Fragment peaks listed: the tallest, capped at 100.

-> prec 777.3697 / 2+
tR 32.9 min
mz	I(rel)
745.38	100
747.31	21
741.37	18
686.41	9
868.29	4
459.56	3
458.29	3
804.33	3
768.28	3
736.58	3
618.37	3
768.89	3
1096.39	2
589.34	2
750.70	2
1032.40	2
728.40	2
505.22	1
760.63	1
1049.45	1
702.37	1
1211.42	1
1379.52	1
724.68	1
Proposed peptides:
1. (+229.16)-IDLDSM(+15.99)ENSER [very likely]
PTMs: a TMT 6/10/11-plex tag on the N-terminus and oxidation on M6
Elemental formula: C59[13C]4H105N16[15N]O26S
Monoisotopic mass: 1552.7242 Da
Share of listed intensity explained: 66%
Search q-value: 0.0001
Source protein: Centromere protein H (CENPH, Q9H3R5)
Position in protein: 184-194
Species: Homo sapiens
Measured neutral mass: 1552.725 Da
Order not shown by the fragments: I1-D2, L3-D4, S5-E7, N8-E10
Interpreted peaks: 745.38 a5 | 686.41 b4 | 868.29 y7 | 458.29 b2 | 768.28 parent-H2O^2 | 1096.39 y9 | 505.22 y4 | 1049.45 b7 | 1379.52 b10

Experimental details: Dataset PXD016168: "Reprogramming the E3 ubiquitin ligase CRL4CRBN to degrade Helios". Derived from Homo sapiens. Sample details: run type: fraction series; strain: Jurkat; material: cells; health: T-cell acute lymphoblastic leukemia cell line; time: 4 hours; tmt channels: vehicle (DMSO) x3, ALV1 1 µM, ALV2 1 µM; fraction: 6. Cleavage enzyme: trypsin. The instrument was Orbitrap Fusion Lumos, and the fragmentation method was CID. Fragment m/z values are accurate only to about 0.5.